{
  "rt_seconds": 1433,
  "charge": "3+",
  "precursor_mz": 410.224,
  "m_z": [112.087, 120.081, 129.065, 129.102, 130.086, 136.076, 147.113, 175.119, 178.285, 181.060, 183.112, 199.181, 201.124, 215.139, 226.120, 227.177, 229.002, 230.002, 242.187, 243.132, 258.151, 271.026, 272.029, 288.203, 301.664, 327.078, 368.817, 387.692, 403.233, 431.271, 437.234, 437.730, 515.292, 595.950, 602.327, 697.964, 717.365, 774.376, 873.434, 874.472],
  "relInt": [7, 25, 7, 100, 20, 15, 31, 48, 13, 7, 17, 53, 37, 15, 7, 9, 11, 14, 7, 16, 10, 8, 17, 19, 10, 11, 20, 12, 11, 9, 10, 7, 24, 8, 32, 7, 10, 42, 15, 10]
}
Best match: LIEVGDSPKDR
Estimated confidence: 99%
Mods: none | Elemental formula: C52H89N15O19 | Share of listed intensity explained: 38%
Interpreted peaks:
  199.181 a2
  175.119 y1
  774.376 y7
  602.327 y5
  515.292 y4
  873.434 y8
  387.692 y7++
  258.151 y4++
  301.664 y5++
  437.234 y8++
  717.365 y6
  227.177 b2
  112.087 Imm-R-NH3

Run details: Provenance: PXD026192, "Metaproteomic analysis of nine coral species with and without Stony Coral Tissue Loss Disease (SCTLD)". Sample conditions: organism: Pseudodiploria clivosa; material: coral nubbin (tissue with skeleton). Digested with trypsin. Data acquired on Orbitrap Fusion Lumos.